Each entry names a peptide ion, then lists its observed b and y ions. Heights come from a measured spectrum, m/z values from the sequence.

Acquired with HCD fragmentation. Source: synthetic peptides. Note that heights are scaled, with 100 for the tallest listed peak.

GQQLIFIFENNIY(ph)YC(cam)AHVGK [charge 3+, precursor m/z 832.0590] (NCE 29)
186.087 46 b2
204.134 28 y2
303.203 11 y3
314.146 68 b3
427.230 50 b4
440.262 12 y4
540.314 11 b5
652.778 8 y10++
671.329 10 y6
847.855 45 y13++
904.397 13 y14++
977.932 42 y15++
1034.474 13 y16++
1077.422 100 y8
1190.506 26 y9
1418.592 27 y11
1694.703 10 y13

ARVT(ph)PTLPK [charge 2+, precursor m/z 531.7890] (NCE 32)
147.113 11 y1
228.146 3 b2
244.166 100 y2
327.214 3 b3
353.668 2 b6++
357.250 7 y3
508.228 12 b4
555.350 19 y5
706.328 4 b6
819.412 12 b7

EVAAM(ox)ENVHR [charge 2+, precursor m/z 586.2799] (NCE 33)
175.119 50 y1
229.118 44 b2
300.155 25 b3
312.178 56 y2
401.187 27 y6++
411.246 17 y3
436.706 44 y7++
472.224 72 y8++
521.759 9 y9++
525.289 46 y4
654.332 80 y5
801.367 61 y6
872.404 55 y7
943.441 100 y8

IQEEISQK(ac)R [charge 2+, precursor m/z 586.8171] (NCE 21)
175.119 5 y1
242.150 59 b2
345.224 5 y2
371.193 12 b3
466.246 1 y7++
473.283 7 y3
500.235 15 b4
530.275 25 y8++
560.315 42 y4
613.319 14 b5
673.399 19 y5
700.351 1 b6
802.442 23 y6
828.410 1 b7
931.484 100 y7
998.515 3 b8
1059.543 3 y8

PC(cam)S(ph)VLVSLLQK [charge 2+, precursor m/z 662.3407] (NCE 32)
147.113 27 y1
258.091 64 b2
275.171 39 y2
388.255 40 y3
400.766 2 y7++
425.089 23 b3
501.340 16 y4
524.157 8 b4
588.372 100 y5
637.242 33 b5
687.440 79 y6
736.310 20 b6
800.524 92 y7
823.342 9 b7
899.592 31 y8
936.426 7 b8
1049.510 5 b9
1066.591 25 y9
1177.569 2 b10
1226.621 8 y10

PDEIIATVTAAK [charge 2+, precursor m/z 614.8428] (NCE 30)
147.113 7 y1
213.087 46 b2
218.150 8 y2
289.187 7 y3
342.130 100 b3
390.235 16 y4
455.214 59 b4
489.303 7 y5
568.298 12 b5
590.351 23 y6
639.335 6 b6
661.388 68 y7
740.383 1 b7
774.472 82 y8
887.556 23 y9
1016.599 24 y10
1131.626 25 y11

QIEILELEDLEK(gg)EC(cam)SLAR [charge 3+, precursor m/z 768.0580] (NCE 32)
175.119 30 y1
242.150 23 b2
246.156 25 y2
359.240 12 y3
371.193 20 b3
446.272 32 y4
484.277 7 b4
489.245 17 y7++
606.303 65 y5
610.309 10 y9++
667.822 12 y10++
726.403 6 b6
732.343 18 y11++
735.345 100 y6
788.885 20 y12++
853.407 26 y13++
909.949 25 y14++
977.483 86 y7
1106.526 58 y8
1219.610 33 y9
1334.637 46 y10
1463.679 31 y11
1576.764 11 y12

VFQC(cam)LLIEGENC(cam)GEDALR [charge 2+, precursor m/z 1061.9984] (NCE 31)
175.119 20 y1
247.144 13 b2
288.203 4 y2
359.240 37 y3
375.203 21 b3
474.267 15 y4
535.233 13 b4
603.310 10 y5
648.317 21 b5
660.331 14 y6
761.401 21 b6
820.362 10 y7
874.486 3 b7
934.405 27 y8
1063.447 13 y9
1120.469 95 y10
1249.511 100 y11
1362.595 74 y12
1475.679 42 y13
1588.764 10 y14
1748.794 3 y15

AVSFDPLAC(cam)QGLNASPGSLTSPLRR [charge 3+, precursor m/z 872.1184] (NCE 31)
171.113 18 b2
175.119 7 y1
258.145 11 b3
520.240 4 b5
542.317 4 y10++
585.833 2 y11++
621.352 2 y12++
678.373 4 y13++
734.915 2 y14++
763.426 11 y15++
827.455 8 y16++
907.471 21 y17++
942.989 23 y18++
999.531 8 y19++
1048.057 100 y20++
1083.627 1 y10
1105.571 17 y21++
1179.105 6 y22++
1222.621 22 y23++

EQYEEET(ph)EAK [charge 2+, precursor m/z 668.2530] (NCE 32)
147.113 26 y1
218.150 43 y2
258.108 66 b2
347.193 25 y3
786.292 44 y6
915.334 35 y7
1078.398 100 y8

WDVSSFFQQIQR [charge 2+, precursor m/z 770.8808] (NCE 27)
175.119 21 y1
302.114 73 b2
303.178 14 y2
401.182 22 b3
416.262 19 y3
544.320 23 y4
620.328 10 y10++
672.379 41 y5
819.447 63 y6
966.516 41 y7
1053.548 60 y8
1140.580 100 y9
1239.648 34 y10
1354.675 25 y11

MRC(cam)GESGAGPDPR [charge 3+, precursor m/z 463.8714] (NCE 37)
175.119 15 y1
242.629 12 y4++
271.140 3 y5++
272.172 100 y2
288.149 2 b2
387.199 4 y3
389.652 1 b7++
484.251 5 y4
505.201 3 b4
541.273 12 y5
612.310 3 y6
634.244 8 b5
669.331 2 y7
721.276 2 b6
756.363 1 y8
778.297 11 b7
849.334 2 b8
906.356 2 b9

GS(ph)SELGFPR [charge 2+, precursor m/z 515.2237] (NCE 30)
175.119 6 y1
272.172 24 y2
419.240 12 y3
476.262 100 y4
589.346 57 y5
718.388 22 y6
805.420 3 y7